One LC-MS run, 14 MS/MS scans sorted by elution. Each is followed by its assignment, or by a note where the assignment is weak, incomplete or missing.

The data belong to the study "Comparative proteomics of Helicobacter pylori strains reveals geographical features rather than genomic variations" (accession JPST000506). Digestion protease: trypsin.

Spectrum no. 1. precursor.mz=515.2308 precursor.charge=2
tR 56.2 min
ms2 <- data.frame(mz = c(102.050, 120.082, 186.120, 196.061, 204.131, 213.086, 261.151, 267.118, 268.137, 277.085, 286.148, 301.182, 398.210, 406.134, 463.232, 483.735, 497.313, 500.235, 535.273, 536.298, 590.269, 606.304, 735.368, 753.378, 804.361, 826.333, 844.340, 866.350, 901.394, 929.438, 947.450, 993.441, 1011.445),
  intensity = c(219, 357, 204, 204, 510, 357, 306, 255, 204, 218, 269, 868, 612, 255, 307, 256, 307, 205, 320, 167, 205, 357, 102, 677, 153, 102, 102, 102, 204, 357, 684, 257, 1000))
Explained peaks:
  120.082 imm. F
  204.131 y1+
  213.086 b2-CH4SO+
  261.151 y2+
  268.137 y4++
  277.085 b2+
  398.210 y3+
  406.134 b3-H2O+
  535.273 y4+
  606.304 y5+
  753.378 y6+
  826.333 b7+
Best candidate: EM(+15.99)FAHHGK(+57.02)
Chance of being right: 0.45
Not ruled out: EM(+15.99)FAHH(+57.02)GK [0.30]
The peaks do not settle the modification site.

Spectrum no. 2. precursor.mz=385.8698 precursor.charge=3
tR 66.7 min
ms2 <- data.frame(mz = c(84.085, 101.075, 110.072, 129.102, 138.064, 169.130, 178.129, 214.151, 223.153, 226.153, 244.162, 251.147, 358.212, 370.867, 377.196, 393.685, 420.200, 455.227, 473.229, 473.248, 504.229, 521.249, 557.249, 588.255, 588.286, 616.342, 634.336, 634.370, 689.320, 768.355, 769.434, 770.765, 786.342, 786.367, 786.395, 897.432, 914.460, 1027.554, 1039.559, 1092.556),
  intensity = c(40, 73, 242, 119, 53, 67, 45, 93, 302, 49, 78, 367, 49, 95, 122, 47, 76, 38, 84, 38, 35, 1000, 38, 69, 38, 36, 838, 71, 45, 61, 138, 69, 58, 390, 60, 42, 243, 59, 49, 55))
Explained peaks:
  129.102 y1-H2O+
  214.151 a2+
  226.153 y2-H2O+
  244.162 y2+
  358.212 y3+
  393.685 y7++
  455.227 y4-H2O+
  473.229 y4+
  588.255 y5+
  689.320 y6+
  768.355 y7-H2O+
  786.367 y7+
  897.432 y8-NH3+
  914.460 y8+
  1027.554 y9+
Best candidate: (+57.02)-AIKPTDDNPK
Chance of being right: 0.80

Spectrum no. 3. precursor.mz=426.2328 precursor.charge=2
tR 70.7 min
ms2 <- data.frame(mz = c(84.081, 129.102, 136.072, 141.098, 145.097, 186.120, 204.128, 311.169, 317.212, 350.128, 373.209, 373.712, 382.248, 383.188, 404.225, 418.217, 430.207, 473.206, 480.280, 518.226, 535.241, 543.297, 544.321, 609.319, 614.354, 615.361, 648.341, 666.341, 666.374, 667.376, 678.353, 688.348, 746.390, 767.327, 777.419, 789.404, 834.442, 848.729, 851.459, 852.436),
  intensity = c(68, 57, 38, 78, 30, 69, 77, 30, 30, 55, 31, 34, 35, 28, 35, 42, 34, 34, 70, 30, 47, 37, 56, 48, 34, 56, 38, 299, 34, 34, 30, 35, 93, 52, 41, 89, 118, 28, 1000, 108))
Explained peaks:
  84.081 imm. K-NH3
  129.102 y1-H2O+
  136.072 imm. Y
  186.120 b1+
  317.212 y3+
  480.280 y4+
  518.226 b4-NH3+
  535.241 b4+
  609.319 y5+
  648.341 b5+
  666.341 y6+
  851.459 prec+
Best candidate: (+57.02)-KGEYLGK
Chance of being right: 0.40
Not ruled out: K(+57.02)GEYLGK [0.10]
The peaks do not settle the modification site.

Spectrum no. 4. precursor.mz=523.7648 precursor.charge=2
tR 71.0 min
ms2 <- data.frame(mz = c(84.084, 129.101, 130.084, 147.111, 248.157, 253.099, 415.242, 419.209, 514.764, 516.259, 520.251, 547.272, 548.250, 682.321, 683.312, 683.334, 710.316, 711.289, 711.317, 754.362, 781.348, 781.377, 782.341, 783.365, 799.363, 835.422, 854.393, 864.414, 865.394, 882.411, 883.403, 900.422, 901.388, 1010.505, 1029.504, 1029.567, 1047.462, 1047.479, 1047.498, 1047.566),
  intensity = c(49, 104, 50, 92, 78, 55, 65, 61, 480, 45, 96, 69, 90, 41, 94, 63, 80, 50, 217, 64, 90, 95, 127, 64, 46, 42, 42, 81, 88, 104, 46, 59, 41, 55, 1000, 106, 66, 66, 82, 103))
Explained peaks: no assignments
Best candidate: none found

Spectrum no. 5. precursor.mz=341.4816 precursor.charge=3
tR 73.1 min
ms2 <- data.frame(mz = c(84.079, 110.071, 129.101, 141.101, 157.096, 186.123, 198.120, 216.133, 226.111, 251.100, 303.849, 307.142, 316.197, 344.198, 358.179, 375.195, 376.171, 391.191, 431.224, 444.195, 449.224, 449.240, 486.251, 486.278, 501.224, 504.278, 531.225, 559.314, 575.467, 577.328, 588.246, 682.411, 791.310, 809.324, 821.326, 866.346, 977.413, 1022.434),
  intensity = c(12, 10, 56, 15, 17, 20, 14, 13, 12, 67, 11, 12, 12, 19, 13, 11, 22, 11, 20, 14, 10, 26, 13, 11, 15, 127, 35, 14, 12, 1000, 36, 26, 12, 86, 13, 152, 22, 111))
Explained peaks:
  84.079 imm. K-NH3
  110.071 imm. H
  129.101 a2+
  157.096 b2+
  307.142 y2+
  501.224 y3+
  588.246 y4+
  866.346 y6+
  1022.434 prec+
Best candidate: GVDYSH(+57.02)C(+57.02)K
Chance of being right: 0.25
Not ruled out: (+57.02)-GVDYSHC(+57.02)K [0.10]
The peaks do not settle the modification site.

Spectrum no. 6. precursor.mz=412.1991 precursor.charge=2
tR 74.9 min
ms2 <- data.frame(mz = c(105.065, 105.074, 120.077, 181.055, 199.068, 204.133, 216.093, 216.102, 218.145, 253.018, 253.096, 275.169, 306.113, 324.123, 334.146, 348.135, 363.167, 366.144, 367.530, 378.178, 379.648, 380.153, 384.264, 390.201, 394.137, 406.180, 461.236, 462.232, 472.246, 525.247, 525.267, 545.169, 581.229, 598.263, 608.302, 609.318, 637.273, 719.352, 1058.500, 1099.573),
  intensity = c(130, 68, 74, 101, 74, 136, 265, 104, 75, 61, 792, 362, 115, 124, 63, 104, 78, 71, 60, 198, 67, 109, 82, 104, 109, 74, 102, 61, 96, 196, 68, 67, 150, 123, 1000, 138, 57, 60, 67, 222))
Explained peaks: no assignments
Best candidate: no confident match

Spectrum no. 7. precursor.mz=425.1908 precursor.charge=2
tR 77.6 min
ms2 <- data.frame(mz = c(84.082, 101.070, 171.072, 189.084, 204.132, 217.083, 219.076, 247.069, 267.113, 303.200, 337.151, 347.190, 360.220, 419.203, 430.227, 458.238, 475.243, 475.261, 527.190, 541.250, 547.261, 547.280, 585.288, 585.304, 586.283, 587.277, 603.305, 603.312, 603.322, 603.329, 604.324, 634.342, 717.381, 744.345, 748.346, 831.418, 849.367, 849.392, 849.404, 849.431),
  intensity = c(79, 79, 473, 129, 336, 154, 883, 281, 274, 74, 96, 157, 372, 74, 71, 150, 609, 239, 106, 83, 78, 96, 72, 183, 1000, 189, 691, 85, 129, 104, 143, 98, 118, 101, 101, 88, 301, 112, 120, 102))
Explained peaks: no assignments
Best candidate: not identified

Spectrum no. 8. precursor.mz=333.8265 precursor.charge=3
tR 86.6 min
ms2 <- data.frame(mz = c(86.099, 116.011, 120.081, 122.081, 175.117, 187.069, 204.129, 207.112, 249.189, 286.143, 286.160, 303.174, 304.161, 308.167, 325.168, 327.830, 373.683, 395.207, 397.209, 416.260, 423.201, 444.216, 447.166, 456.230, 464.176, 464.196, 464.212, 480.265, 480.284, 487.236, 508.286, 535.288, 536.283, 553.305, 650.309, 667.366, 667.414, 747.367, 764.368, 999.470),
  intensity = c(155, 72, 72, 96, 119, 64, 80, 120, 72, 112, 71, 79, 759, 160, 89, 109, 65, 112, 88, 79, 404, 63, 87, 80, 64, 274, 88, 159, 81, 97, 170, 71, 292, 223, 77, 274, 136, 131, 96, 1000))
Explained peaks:
  86.099 imm. L/I
  175.117 y1+
  304.161 y2+
  308.167 b2+
  327.830 prec-H2O+++
  395.207 a3+
  423.201 b3+
  447.166 y3-NH3+
  464.196 y3+
  508.286 a4+
  536.283 b4+
  999.470 prec+
Best candidate: (+57.02)-IHDLC(+57.02)ER
Chance of being right: 0.50
Not ruled out: IH(+57.02)DLC(+57.02)ER [0.25]
The peaks do not settle the modification site.

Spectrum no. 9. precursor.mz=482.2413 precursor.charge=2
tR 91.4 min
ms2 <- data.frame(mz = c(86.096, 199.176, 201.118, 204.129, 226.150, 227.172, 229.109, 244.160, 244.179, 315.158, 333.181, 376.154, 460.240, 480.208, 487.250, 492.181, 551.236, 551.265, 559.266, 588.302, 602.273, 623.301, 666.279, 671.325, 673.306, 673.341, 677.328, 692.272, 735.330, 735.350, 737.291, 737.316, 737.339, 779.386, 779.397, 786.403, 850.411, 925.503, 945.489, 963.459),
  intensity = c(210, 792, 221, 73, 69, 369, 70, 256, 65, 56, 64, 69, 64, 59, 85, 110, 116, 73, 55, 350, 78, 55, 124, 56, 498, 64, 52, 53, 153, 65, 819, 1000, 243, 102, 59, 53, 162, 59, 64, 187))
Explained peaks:
  86.096 imm. L/I
  227.172 b2+
  333.181 y2+
  480.208 y3+
  487.250 y4-CH4SO+
  666.279 y5+
  737.316 y6+
  786.403 y7-CH4SO+
  850.411 y7+
Best candidate: LIADAM(+15.99)E(+57.02)K
Chance of being right: 0.60
Not ruled out: LIADAM(+15.99)EK(+57.02) [0.10]
The peaks do not settle the modification site.

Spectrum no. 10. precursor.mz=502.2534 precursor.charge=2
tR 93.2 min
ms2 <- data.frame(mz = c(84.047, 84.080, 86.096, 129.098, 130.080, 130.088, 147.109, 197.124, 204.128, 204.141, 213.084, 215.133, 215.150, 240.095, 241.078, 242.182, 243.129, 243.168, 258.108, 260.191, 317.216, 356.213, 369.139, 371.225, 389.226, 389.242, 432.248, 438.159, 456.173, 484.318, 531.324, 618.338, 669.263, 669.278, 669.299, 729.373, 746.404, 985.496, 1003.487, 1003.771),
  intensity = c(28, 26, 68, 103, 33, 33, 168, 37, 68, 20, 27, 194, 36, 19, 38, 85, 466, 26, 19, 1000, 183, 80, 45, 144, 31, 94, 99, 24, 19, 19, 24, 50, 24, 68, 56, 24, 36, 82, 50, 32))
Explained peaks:
  84.080 imm. K-NH3
  86.096 imm. L/I
  130.088 y1-NH3+
  240.095 b2-H2O+
  241.078 b2-NH3+
  243.168 y2-NH3+
  258.108 b2+
  369.139 b3-NH3+
  432.248 y3+
  456.173 b4-NH3+
  531.324 y4+
  618.338 y5+
  729.373 y6-NH3+
  746.404 y6+
Best candidate: QEQSVD(+57.02)IK
Chance of being right: 0.35

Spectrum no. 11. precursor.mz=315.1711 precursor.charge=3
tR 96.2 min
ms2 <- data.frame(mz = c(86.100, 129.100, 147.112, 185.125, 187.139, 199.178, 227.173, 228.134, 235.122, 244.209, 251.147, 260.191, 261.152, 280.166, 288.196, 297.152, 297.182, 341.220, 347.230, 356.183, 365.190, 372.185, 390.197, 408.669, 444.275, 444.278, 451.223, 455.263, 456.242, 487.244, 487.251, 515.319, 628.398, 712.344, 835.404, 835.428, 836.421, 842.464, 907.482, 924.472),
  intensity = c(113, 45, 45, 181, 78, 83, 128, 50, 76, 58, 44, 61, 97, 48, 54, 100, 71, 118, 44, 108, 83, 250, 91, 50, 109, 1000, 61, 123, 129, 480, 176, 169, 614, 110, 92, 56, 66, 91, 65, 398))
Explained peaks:
  147.112 y1+
  199.178 a2+
  227.173 b2+
  235.122 y4-H2O++
  261.152 y2+
  341.220 b3+
  372.185 y3-H2O+
  390.197 y3+
  455.263 b4+
  487.251 y4+
Best candidate: LLNNPENK as its M+2 isotope
Chance of being right: 0.90
Formula: C40H68N12O14
Order not shown by the fragments: none

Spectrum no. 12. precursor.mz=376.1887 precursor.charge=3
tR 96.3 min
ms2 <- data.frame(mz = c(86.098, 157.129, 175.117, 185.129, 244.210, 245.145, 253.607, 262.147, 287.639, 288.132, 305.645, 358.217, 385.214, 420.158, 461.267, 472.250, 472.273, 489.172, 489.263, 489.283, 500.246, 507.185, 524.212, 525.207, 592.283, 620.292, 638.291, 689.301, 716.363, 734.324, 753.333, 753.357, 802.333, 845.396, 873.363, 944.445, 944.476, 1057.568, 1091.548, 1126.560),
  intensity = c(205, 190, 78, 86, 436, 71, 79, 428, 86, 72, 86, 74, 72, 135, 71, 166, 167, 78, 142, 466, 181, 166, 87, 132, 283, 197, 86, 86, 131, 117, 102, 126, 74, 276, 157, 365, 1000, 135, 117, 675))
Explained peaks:
  86.098 imm. L/I
  175.117 y1+
  245.145 y4++
  262.147 y2+
  420.158 b3-H2O+
  472.250 y4-NH3+
  489.283 y4+
  507.185 b4-H2O+
  525.207 b4+
  638.291 b5+
  734.324 b6-H2O+
  1126.560 prec+
Best candidate: ENH(+57.02)SINISR
Chance of being right: 0.35
Not ruled out: (+57.02)-ENHSINISR [0.30]; E(+57.02)NHSINISR [0.05]
The peaks do not settle the modification site.

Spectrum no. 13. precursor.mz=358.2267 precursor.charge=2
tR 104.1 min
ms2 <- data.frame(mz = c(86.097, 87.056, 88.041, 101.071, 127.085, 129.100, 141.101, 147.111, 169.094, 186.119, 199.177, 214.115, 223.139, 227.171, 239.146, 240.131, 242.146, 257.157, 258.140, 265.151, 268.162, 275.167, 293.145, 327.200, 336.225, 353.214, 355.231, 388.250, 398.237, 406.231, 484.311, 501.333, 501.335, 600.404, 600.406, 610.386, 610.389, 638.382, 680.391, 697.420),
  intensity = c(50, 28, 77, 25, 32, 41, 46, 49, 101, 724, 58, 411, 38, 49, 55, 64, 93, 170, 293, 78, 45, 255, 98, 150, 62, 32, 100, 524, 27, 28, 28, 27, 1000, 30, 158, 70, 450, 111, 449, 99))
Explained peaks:
  86.097 imm. L/I
  87.056 a1+
  129.100 y1-H2O+
  147.111 y1+
  186.119 y4-NH3++
  214.115 b2+
  242.146 internal LGA
  327.200 b3+
  355.231 internal LGAI
  388.250 y4+
  484.311 y5-NH3+
  501.335 y5+
  600.406 y6+
Best candidate: NVLGAIK as its M+1 isotope
Chance of being right: 0.90
Formula: C32H59N9O9
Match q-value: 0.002
Order not shown by the fragments: G4-I6

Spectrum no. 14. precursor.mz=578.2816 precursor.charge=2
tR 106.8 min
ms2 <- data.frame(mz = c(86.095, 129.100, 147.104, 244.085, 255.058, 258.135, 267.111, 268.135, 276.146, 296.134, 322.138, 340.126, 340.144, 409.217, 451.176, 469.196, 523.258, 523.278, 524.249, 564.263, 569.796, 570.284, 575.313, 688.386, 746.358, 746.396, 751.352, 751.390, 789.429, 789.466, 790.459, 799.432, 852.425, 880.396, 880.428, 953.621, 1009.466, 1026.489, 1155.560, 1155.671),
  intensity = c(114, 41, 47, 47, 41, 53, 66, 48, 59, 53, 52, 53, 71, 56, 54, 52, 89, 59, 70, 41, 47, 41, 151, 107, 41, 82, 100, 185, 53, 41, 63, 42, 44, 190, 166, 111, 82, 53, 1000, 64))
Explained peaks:
  86.095 imm. L/I
  129.100 y1-H2O+
  268.135 a2+
  296.134 b2+
  409.217 b3+
  523.258 b4+
  880.428 b7+
  1009.466 b8+
  1155.560 prec+
Best candidate: H(+57.02)TLNLDEEK
Chance of being right: 0.15
Not ruled out: (+57.02)-HTLNLDEEK [0.15]
The peaks do not settle the modification site.